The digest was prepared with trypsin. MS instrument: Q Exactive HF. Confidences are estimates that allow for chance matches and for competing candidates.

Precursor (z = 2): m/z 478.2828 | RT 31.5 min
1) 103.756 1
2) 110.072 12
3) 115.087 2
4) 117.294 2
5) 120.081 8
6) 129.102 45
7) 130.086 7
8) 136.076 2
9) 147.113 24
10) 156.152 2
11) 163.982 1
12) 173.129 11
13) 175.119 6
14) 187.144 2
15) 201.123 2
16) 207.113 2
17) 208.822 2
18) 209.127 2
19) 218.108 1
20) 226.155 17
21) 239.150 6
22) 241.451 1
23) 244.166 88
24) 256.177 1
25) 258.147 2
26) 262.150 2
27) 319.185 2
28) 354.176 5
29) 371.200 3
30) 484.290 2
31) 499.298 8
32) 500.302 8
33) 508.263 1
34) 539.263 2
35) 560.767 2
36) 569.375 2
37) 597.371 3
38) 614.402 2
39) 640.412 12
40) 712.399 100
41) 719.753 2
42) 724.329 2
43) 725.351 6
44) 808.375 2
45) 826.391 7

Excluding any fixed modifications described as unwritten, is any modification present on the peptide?
No modification to report.

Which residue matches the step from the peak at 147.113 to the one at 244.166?
The interval measures 97.053 and matches proline (P), residue mass 97.053.

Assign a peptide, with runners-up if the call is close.
- VRDLLDPK (almost certain)

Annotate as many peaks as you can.
y1-18 129.102; y1-17 130.086; y1 147.113; y2-18 226.155; b2-17 239.150; y2 244.166; b2 256.177; b3-17 354.176; b3 371.200; b4 484.290; a5 569.375; b5 597.371; b6 712.399

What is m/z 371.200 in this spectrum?
The ion at m/z 371.200 is b3, corresponding to the first 3 residues (VRD), charge 1+.

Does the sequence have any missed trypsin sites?
The enzyme failed to cut after R2, giving a count of 1.

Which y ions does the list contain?
y1 and y2.